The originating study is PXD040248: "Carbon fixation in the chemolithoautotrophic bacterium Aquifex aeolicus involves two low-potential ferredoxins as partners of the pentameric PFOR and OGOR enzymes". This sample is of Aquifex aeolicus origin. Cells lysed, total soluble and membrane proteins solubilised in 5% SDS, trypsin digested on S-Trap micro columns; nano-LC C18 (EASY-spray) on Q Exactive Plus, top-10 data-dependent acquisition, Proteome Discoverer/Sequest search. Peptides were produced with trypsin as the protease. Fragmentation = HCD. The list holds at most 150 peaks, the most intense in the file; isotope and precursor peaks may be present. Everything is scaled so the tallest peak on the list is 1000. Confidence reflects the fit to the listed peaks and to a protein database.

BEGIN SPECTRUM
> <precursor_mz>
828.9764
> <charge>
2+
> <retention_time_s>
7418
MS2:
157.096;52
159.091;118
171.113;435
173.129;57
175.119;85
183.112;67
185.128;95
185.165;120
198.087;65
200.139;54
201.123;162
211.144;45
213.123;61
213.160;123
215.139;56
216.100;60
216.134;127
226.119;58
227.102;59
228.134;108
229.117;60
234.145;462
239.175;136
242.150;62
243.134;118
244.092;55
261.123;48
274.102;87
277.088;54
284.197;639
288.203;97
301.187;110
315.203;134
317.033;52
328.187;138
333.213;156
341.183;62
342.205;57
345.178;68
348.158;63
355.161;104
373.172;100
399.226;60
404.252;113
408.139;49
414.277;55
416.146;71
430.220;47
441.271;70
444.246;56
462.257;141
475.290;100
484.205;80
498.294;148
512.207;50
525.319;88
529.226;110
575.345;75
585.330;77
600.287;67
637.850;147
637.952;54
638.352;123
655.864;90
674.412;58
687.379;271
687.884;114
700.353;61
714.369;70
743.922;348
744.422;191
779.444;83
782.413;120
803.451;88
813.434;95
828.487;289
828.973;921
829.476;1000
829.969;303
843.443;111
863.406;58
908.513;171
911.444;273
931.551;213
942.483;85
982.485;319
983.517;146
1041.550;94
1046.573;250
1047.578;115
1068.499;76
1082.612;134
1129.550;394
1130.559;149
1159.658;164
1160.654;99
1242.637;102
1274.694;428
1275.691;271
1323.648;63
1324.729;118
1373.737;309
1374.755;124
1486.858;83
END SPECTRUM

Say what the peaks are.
{"234.145": "y2 +SK", "333.213": "y3 +V", "462.257": "y4 +E", "575.345": "y5 +I", "674.412": "y6 +V", "803.451": "y7 +E", "931.551": "y8 +K", "1046.573": "y9 +D", "1159.658": "y10 +I", "1274.694": "y11 +D", "637.850": "y11 2+", "1373.737": "y12 +V", "687.379": "y12 2+", "1486.858": "y13 +L", "743.922": "y13 2+", "171.113": "b2 +AV", "284.197": "b3 +L", "498.294": "b5 +VD", "1082.612": "b10", "1324.729": "b12 +IE", "216.134": "y2-H2O", "315.203": "y3-H2O", "444.246": "y4-H2O", "828.973": "precursor 2+", "185.165": "int VL-CO", "201.123": "int DI-CO", "213.160": "int VL", "215.139": "int IE-CO", "229.117": "int DI", "243.134": "int IE", "328.187": "int LVD", "342.205": "int EVI", "355.161": "int DKE-H2O", "373.172": "int DKE", "441.271": "int LVDI", "638.352": "y11 2+ 13C", "687.884": "y12 2+ 13C", "744.422": "y13 2+ 13C", "829.476": "precursor 2+ 13C", "1047.578": "y9 13C", "1160.654": "y10 13C", "1275.691": "y11 13C"}

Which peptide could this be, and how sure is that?
AVLVDIDKEVIEVSK
Confidence: 99%

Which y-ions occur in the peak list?
y2, y3, y4, y5, y6, y7, y8, y9, y10, y11, y12 and y13.

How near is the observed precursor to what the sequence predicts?
Theory gives m/z 828.9746; the error is then +2.2 ppm.

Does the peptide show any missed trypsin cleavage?
The enzyme failed to cut after K8, giving a count of 1.

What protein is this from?
Polyamine aminopropyltransferase 1 (speE1, O66473), residues 104 to 118.